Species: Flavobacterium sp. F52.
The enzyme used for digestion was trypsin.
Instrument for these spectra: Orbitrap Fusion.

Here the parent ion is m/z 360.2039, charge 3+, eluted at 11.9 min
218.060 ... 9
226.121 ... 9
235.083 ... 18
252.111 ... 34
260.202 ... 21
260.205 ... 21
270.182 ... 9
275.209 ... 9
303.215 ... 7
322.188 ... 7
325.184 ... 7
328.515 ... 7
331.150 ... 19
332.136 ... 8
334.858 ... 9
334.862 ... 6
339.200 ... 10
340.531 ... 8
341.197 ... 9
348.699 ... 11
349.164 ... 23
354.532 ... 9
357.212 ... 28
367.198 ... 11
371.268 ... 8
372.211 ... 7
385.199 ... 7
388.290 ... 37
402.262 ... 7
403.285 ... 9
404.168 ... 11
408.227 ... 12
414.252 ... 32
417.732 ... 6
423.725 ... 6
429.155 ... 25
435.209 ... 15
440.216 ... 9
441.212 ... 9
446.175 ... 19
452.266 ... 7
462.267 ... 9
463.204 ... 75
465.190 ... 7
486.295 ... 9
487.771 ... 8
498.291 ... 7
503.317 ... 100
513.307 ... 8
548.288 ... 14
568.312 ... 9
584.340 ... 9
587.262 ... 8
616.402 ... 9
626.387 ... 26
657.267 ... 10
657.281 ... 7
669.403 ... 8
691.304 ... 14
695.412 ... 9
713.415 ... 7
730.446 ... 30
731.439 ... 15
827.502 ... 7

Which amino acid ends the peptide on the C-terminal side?
Lysine, i.e. K.

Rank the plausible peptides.
1. NHPNIDKLK (prob. 99%)

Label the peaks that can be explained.
235.083 -> b2-NH3, 252.111 -> b2, 322.188 -> y8^3, 325.184 -> PNI internal, 331.150 -> b3-H2O, 332.136 -> b3-NH3, 349.164 -> b3, 354.532 -> precursor-NH3^3, 357.212 -> y6-NH3^2, 371.268 -> y3-NH3, 388.290 -> y3, 414.252 -> y7^2, 435.209 -> a4, 440.216 -> PNID internal, 446.175 -> b4-NH3, 463.204 -> b4, 486.295 -> y4-NH3, 503.317 -> y4, 568.312 -> PNIDK internal, 616.402 -> y5, 691.304 -> b6, 713.415 -> y6-NH3, 730.446 -> y6, 827.502 -> y7